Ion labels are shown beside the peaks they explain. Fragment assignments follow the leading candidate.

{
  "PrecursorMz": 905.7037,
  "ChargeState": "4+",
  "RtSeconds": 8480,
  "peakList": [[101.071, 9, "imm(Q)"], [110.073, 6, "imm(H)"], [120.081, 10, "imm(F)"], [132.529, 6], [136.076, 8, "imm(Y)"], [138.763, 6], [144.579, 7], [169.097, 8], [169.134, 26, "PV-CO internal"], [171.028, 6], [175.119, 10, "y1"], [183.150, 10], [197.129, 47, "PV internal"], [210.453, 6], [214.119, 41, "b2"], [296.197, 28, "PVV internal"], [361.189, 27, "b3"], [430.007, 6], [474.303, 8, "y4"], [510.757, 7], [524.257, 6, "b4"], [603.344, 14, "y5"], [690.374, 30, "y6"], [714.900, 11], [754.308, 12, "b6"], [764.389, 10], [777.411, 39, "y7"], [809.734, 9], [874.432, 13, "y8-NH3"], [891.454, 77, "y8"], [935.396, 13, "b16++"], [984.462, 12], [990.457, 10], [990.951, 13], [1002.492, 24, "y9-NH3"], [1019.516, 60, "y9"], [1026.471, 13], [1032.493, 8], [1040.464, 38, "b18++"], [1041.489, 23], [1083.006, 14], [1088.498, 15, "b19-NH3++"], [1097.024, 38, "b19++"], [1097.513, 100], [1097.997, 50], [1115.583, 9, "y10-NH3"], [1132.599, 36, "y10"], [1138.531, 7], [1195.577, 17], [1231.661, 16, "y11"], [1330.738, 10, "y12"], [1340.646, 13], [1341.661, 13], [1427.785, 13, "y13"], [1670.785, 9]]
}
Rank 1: VNFYDDVDESKSHGEFPLIPVVLQNSSELSVR - firm
PTMs: none; Monoisotopic mass: 3618.7842 Da; Precursor mass error: +0.4 ppm; Explained intensity: 63%; Bonds covered: 17 of 31; Source protein: MICOS complex subunit MIC27 (MIC27, P50945); Species: Saccharomyces cerevisiae; Order not shown by the fragments: V1-N2, V7-F16, P17-L18, L29-V31

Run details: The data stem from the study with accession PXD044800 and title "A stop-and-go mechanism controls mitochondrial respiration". In terms of species, the sample is from Saccharomyces cerevisiae. The sample: material: mitochondria. The digest was prepared with trypsin. Acquired on Orbitrap Exploris 480.